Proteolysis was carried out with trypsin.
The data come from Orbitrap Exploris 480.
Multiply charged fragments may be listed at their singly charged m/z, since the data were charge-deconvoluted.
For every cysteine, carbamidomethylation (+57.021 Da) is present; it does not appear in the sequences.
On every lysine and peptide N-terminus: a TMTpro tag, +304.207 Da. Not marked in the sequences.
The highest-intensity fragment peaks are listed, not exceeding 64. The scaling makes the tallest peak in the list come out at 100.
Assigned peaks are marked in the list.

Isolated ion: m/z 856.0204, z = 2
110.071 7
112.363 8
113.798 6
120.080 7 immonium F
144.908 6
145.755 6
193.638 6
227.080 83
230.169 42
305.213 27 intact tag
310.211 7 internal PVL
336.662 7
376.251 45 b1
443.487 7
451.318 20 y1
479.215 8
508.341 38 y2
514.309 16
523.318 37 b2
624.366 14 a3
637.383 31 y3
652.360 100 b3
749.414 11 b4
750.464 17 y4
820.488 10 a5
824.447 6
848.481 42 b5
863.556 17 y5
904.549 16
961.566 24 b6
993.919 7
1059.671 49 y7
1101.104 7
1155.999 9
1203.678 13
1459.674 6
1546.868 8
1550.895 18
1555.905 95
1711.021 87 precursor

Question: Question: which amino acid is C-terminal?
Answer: That is lysine (K).

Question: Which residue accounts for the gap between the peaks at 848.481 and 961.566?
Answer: The peaks are 113.085 apart, matching leucine or isoleucine (L/I) with residue mass 113.084.

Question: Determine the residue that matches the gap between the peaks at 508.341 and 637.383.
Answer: Observed 129.042, residue mass 129.043, matched to glutamate (E).

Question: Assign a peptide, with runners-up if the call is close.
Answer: AFEPVLIEGK
Confidence: 0.99
Not ruled out: none in contention

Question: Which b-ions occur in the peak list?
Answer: b1, b2, b3, b4, b5 and b6.